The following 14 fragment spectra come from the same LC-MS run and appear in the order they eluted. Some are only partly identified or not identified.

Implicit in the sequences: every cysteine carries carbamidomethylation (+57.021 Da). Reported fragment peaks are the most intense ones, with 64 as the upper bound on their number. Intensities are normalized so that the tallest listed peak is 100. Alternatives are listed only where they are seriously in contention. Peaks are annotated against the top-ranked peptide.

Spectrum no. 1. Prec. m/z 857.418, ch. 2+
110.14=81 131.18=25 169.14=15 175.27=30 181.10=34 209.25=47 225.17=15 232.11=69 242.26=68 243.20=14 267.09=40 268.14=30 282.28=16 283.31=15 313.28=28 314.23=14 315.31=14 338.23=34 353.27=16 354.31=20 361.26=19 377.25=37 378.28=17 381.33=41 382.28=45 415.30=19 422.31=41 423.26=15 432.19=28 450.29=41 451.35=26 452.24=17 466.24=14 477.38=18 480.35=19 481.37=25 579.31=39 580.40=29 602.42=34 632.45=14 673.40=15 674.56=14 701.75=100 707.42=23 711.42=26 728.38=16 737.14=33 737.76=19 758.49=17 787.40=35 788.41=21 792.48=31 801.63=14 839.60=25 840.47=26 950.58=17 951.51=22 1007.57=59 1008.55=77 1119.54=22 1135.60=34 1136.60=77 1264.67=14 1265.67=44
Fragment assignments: 110.14 immonium H, 175.27 y1, 225.17 b2-17, 232.11 y2, 242.26 b2, 313.28 b3, 361.26 y3, 415.30 y4-17, 422.31 a4, 432.19 y4 or b4-18, 450.29 b4, 579.31 b5, 602.42 y6, 673.40 y7, 707.42 b6, 737.14 y14^2, 787.40 y8, 788.41 y8 isotope, 950.58 y9, 1007.57 y10, 1135.60 y11, 1264.67 y12, 1265.67 b12-17
Top candidate: IQAHEQGYNAGLAEGR (99%)
Order not fixed by the main ion series: I1-Q2, G11-A13

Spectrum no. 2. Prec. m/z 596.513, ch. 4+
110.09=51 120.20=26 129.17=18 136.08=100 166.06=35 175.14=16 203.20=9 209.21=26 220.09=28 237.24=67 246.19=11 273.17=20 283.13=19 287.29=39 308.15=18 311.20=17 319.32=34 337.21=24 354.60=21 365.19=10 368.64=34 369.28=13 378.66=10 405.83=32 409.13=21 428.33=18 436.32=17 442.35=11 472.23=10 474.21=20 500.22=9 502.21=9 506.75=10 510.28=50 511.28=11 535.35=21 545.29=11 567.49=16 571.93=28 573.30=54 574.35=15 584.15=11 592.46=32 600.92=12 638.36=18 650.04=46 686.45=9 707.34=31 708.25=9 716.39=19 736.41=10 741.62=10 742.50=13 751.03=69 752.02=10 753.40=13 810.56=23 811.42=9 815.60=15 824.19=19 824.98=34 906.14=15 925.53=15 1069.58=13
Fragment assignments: 110.09 immonium H, 120.20 immonium F, 136.08 immonium Y, 175.14 y1, 209.21 a2, 237.24 b2, 246.19 y2, 287.29 b5^2, 308.15 b3, 368.64 b6^2, 405.83 y7^2, 409.13 y3, 436.32 b4, 442.35 b7^2, 472.23 y13^3, 506.75 y9^2, 510.28 y4, 511.28 y4 isotope, 535.35 y10^2, 573.30 b5, 574.35 b5 isotope, 600.92 b10^2, 638.36 y5, 650.04 y12^2, 686.45 b12^2, 707.34 y13^2, 736.41 b6, 751.03 y14^2, 753.40 y6, 810.56 y7, 811.42 y7 isotope, 906.14 y16^2, 925.53 y8, 1069.58 y10 or b19^2
Top candidate: VHAQHYFSDDNGSDGDKTYAR (99%)
Order not fixed by the main ion series: V1-H2

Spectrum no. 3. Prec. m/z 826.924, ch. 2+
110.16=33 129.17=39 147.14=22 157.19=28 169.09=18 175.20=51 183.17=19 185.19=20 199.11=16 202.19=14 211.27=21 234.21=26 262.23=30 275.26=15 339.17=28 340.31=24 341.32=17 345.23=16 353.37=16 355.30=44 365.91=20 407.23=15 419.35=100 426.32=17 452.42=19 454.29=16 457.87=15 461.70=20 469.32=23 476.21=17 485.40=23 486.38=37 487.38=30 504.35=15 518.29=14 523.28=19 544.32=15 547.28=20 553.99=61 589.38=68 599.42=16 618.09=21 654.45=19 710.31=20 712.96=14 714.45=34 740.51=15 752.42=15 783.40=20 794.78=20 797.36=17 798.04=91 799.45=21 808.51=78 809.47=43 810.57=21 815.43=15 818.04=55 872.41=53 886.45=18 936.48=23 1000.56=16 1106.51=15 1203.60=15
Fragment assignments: 157.19 a2 or y1-18, 175.20 y1, 185.19 b2, 419.35 y3, 426.32 b5-17, 518.29 y4, 523.28 b6-17, 589.38 y5, 797.36 y7-18, 815.43 y7, 818.04 parent-18^2, 872.41 y8, 1000.56 y9
Top candidate: LANSGPLQGPEAVPM(+15.99)R (99%)
Order not fixed by the main ion series: L1-A2, N3-L7, P10-E11, P14-M15

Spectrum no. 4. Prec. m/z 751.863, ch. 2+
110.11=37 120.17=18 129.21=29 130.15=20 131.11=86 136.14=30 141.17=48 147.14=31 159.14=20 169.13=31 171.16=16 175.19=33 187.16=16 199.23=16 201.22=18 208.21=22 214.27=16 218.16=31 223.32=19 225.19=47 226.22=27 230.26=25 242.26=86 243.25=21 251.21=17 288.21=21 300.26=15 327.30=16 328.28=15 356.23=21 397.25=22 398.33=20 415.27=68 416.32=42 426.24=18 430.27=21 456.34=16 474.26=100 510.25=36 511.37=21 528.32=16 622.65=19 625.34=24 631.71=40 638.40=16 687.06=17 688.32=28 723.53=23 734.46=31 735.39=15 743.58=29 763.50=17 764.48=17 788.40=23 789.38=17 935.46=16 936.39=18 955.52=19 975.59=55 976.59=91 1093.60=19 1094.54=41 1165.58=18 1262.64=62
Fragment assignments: 120.17 immonium F, 129.21 y1-18, 136.14 immonium Y, 147.14 y1, 201.22 y2-17, 214.27 a2, 218.16 y2, 225.19 b2-17, 242.26 b2, 510.25 y4, 625.34 y5, 631.71 y11^2, 788.40 y6, 935.46 y7, 1093.60 y9
Top candidate: IQPAGTFYDYEAK (99%)
Order not fixed by the main ion series: I1-Q2, P3-A4, G5-T6, Y10-E11

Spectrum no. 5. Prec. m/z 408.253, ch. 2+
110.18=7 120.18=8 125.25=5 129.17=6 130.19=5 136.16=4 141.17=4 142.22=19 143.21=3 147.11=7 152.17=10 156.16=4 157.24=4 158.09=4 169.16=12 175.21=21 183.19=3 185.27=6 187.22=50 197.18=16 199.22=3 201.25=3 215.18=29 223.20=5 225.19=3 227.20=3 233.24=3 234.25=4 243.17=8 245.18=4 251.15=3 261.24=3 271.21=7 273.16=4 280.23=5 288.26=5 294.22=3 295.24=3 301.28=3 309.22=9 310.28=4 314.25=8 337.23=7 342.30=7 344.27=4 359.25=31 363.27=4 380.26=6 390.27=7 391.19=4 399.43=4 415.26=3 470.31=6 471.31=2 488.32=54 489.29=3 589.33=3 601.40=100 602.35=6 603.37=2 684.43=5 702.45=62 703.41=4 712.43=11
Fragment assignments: 158.09 y1-17, 175.21 y1, 187.22 a2, 197.18 b2-18, 215.18 b2, 271.21 y2-17, 288.26 y2, 359.25 y3, 470.31 y4-18, 488.32 y4, 489.29 y4 isotope, 601.40 y5, 602.35 y5 isotope, 684.43 y6-18, 702.45 y6, 703.41 y6 isotope
Top candidate: LTLEAIR (65%); LTLEALR (35%)

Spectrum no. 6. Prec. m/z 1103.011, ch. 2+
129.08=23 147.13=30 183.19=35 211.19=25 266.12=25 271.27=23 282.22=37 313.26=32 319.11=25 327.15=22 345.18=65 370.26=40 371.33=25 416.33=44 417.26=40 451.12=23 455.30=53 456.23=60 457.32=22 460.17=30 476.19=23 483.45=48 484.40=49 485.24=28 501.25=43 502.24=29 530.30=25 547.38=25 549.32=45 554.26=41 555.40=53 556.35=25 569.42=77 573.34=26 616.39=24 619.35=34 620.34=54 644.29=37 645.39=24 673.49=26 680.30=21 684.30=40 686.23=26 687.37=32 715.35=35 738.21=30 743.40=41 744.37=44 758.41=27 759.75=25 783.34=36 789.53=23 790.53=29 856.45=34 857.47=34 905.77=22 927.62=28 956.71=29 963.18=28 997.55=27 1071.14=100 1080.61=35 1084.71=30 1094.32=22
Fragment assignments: 319.11 y3, 327.15 b4-18, 345.18 b4, 456.23 y4, 457.32 y4 isotope, 476.19 b5, 569.42 y5, 684.30 y6, 738.21 b7, 783.34 y7, 997.55 y9, 1094.32 parent-18^2
Top candidate: TDAGMFDVSHM(+15.99)TIVDLHGSR (90%)
Order not fixed by the main ion series: T1-G4, F6-D7, V8-M11, T12-I13, G18-R20

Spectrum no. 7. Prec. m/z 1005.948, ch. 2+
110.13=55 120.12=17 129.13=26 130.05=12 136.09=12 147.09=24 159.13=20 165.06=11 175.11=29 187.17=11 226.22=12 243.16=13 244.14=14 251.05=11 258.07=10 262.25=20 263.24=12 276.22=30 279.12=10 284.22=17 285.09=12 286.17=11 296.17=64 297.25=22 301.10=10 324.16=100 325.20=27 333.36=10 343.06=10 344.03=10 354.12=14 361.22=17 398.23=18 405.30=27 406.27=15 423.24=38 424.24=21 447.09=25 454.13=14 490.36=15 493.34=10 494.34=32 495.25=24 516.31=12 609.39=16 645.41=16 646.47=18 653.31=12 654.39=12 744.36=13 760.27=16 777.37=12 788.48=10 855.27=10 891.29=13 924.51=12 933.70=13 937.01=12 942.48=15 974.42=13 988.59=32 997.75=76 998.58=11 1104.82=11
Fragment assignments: 129.13 y1-18, 136.09 immonium Y, 147.09 y1, 159.13 immonium W, 244.14 y2-18, 262.25 y2, 296.17 a2, 324.16 b2, 361.22 y3, 405.30 b3-18, 423.24 b3, 490.36 y4, 494.34 b4, 653.31 y5, 777.37 b6, 855.27 y7
Top candidate: HWVAPWYSESDYEVDK (99%)
Order not fixed by the main ion series: H1-W2, P5-W6, Y7-E9, S10-D11

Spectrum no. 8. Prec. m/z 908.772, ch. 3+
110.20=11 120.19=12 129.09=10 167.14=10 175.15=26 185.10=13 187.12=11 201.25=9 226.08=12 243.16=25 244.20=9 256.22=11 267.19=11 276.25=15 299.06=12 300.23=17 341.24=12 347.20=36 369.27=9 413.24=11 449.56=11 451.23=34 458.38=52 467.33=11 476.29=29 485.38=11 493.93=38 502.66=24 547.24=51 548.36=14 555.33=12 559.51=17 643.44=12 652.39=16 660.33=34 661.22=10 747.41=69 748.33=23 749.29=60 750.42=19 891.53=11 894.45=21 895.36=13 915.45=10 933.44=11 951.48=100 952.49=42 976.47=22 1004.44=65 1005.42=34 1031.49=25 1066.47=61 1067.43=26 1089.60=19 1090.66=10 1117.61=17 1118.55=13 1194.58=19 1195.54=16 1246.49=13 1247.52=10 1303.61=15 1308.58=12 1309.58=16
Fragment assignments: 120.19 immonium F, 175.15 y1, 226.08 b3^2, 267.19 a2, 276.25 y2, 347.20 y3, 451.23 b3, 467.33 b8^2, 476.29 y4, 502.66 b9^2, 547.24 y5, 548.36 y5 isotope, 559.51 b10^2, 652.39 b12^2, 660.33 y6, 661.22 y6 isotope, 747.41 y7, 748.33 y7 isotope, 749.29 b6, 750.42 b6 isotope, 894.45 y8, 895.36 y8 isotope, 915.45 b8-18, 933.44 b8, 951.48 y9, 952.49 y9 isotope, 976.47 a9, 1004.44 b9, 1005.42 b9 isotope, 1066.47 y10, 1067.43 y10 isotope, 1117.61 b10, 1118.55 b10 isotope, 1194.58 y11, 1195.54 y11 isotope, 1246.49 b11, 1247.52 b11 isotope, 1303.61 b12, 1308.58 y12
Top candidate: MYRPSNPSAIEGLNQDGFSLAEATR (99%)
Order not fixed by the main ion series: M1-R3, P4-N6, P7-S8

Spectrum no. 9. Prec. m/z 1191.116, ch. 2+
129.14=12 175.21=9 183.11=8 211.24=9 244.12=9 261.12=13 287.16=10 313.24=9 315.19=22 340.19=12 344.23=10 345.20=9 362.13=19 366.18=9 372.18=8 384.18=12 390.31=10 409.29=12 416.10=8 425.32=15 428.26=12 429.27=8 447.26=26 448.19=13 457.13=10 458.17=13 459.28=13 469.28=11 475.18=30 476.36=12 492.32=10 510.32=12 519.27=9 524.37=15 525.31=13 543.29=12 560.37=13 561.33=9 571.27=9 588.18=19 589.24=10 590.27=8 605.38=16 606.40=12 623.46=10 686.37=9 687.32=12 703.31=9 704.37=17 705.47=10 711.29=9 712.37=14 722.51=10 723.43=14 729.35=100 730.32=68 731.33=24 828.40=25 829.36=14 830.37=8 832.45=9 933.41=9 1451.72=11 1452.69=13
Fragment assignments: 129.14 y1-18, 244.12 y2-17, 261.12 y2, 362.13 b4, 372.18 y3-18, 390.31 y3, 447.26 a5, 457.13 b5-18, 475.18 b5, 476.36 b5 isotope, 519.27 y4, 588.18 b6, 703.31 b7, 711.29 y6-18, 712.37 y6-17, 729.35 y6, 828.40 y7, 829.36 y7 isotope, 832.45 b8
Top candidate: CSGGLIDEVPTPITIVPLEENK (90%)
Order not fixed by the main ion series: C1-G4, V9-I15, P17-L18, N21-K22

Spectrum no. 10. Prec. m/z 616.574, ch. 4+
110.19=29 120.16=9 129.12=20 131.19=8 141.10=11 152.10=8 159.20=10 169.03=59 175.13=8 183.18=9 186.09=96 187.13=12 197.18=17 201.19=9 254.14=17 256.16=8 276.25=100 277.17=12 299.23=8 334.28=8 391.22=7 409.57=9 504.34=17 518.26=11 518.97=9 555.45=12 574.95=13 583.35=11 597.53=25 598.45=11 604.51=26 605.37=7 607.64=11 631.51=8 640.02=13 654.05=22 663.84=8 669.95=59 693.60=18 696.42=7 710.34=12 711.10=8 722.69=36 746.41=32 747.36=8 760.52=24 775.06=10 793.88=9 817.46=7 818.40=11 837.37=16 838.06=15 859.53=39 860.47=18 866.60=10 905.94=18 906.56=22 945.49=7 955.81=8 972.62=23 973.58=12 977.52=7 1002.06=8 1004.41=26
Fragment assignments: 110.19 immonium H, 120.16 immonium F, 159.20 immonium W, 175.13 y1, 186.09 b2, 276.25 y2, 299.23 b3, 391.22 y3, 504.34 y4, 555.45 y9^2, 669.95 y17^3, 722.69 y19^3, 746.41 y6, 747.36 y6 isotope, 793.88 y13^2 or b15-18^2, 837.37 y14^2, 859.53 y7, 905.94 y15^2, 955.81 y16^2, 972.62 y8, 973.58 y8 isotope, 1004.41 y17^2
Top candidate: GQISAPVHSSFGWHLIELLDTR (99%)
Order not fixed by the main ion series: G1-Q2, S4-A5, S9-W13, E17-L18

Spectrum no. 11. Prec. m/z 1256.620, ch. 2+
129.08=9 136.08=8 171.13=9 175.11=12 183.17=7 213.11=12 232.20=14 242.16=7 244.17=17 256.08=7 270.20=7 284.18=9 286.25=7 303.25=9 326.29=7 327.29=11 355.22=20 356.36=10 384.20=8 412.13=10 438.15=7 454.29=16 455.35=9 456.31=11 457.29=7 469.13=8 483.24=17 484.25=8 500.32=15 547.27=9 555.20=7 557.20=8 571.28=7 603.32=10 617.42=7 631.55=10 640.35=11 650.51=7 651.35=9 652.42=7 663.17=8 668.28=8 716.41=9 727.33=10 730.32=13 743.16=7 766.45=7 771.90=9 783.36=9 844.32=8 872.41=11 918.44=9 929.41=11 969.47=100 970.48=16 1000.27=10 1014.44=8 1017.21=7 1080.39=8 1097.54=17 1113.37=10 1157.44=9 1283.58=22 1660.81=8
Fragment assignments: 129.08 a2, 136.08 immonium Y, 175.11 y1, 232.20 y2, 244.17 a3, 286.25 y3-17, 303.25 y3, 483.24 b5-17, 500.32 b5, 547.27 y5, 640.35 a7, 651.35 b7-17, 668.28 b7, 766.45 b8-17, 783.36 b8, 872.41 y8, 918.44 a9, 929.41 b9-17, 969.47 y9, 970.48 y9 isotope, 1000.27 b10-17, 1080.39 y10-17, 1097.54 y10, 1113.37 b11-17, 1283.58 y11
Top candidate: VGDNNPADYALVWQPPVEMLAGR (99%)
Order not fixed by the main ion series: V1-N5, P6-A7, Y9-V12, P16-E18, M19-L20

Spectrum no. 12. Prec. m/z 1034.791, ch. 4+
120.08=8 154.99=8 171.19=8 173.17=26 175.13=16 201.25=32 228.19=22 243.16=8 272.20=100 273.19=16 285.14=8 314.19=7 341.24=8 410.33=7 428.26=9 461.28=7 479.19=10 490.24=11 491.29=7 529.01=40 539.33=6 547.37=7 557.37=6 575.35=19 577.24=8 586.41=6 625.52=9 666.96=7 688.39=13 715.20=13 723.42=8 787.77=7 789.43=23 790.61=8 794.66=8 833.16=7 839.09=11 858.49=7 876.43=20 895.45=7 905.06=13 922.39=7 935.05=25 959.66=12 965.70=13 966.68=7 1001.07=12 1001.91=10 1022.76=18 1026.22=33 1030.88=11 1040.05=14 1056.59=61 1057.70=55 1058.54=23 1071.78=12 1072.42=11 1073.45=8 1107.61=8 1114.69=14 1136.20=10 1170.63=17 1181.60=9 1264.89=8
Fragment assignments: 120.08 immonium F, 175.13 y1, 285.14 y2-18, 461.28 y4, 529.01 y10^2, 557.37 y5-18, 575.35 y5, 666.96 b11^2, 688.39 y6, 715.20 b18^3, 723.42 b12^2, 789.43 y7, 790.61 y7 isotope, 876.43 b22^3, 959.66 y9, 965.70 b16^2, 1022.76 b17^2, 1056.59 y10, 1072.42 b18^2, 1136.20 b19^2, 1170.63 y11
Top candidate: RPVSM(+15.99)LFQENNLFSHLNVQQNIGLGLNPGLTLNASQR (90%)
Order not fixed by the main ion series: R1-N11, F13-L16, Q20-I22, G23-L26, G29-L30, A34-Q36

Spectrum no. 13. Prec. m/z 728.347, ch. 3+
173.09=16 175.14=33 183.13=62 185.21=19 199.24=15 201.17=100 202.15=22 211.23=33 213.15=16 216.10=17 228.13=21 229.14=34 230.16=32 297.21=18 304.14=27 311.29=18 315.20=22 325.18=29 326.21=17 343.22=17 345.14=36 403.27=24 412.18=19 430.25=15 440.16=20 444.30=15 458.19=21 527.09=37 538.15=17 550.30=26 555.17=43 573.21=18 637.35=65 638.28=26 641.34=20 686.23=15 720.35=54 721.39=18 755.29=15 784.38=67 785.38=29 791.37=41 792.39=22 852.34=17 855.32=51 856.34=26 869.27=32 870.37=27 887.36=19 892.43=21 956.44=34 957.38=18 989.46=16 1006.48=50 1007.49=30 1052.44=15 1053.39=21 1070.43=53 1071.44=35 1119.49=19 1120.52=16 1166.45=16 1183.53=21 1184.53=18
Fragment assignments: 175.14 y1, 201.17 a2, 229.14 b2, 304.14 y2, 315.20 a3, 325.18 b3-18, 343.22 b3, 403.27 y3, 440.16 b4-18, 458.19 b4, 550.30 y4, 555.17 b5-18, 573.21 b5, 637.35 y5, 638.28 y5 isotope, 686.23 b6, 784.38 y6, 785.38 y6 isotope, 855.32 y7, 856.34 y7 isotope, 887.36 b8, 956.44 y8, 957.38 y8 isotope, 1052.44 y9-18, 1070.43 y9, 1071.44 y9 isotope, 1183.53 y10, 1184.53 y10 isotope
Top candidate: EVNDDLNSIINTAM(+15.99)SFVER (99%)
Order not fixed by the main ion series: E1-V2, N7-S8

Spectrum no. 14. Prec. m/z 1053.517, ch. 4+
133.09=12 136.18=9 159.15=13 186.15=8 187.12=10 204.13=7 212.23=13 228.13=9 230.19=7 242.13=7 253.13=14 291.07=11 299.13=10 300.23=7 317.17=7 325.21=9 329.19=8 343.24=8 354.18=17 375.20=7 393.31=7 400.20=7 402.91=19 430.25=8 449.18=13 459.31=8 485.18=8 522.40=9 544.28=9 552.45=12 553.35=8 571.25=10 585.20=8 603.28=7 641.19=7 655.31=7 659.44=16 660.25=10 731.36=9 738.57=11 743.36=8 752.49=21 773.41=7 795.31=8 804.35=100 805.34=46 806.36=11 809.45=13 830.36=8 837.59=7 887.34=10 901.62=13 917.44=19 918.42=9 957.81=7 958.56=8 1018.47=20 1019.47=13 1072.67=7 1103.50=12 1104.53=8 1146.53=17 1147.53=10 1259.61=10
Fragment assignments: 136.18 immonium Y, 159.15 immonium W, 253.13 b2, 329.19 y3, 354.18 b3 or y6^2, 402.91 y7^2, 430.25 y4, 459.31 y8^2, 544.28 y5, 659.44 b11^2, 752.49 b12^2, 804.35 y7, 805.34 y7 isotope, 837.59 b14^2, 901.62 b15^2, 917.44 y8, 918.42 y8 isotope, 1018.47 y9, 1019.47 y9 isotope, 1072.67 b18^2, 1146.53 y10, 1147.53 y10 isotope, 1259.61 y11
Top candidate: DHTPLRPLEEEWIGQLDNMSVYDNVIQTLPYNTGPR (90%)
Order not fixed by the main ion series: D1-H2, T3-E11, I13-G14, L16-N18, M19-V25, P30-Y31, G34-R36

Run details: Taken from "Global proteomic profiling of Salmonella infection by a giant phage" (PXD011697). This one is from Salmonella phage SPN3US. Sample details: material: cells; medium: M9CA medium with glucose. Protein cleavage by trypsin. Which instrument? Orbitrap Fusion Lumos. Low-resolution MS/MS; allow 0.5 m/z on fragment masses.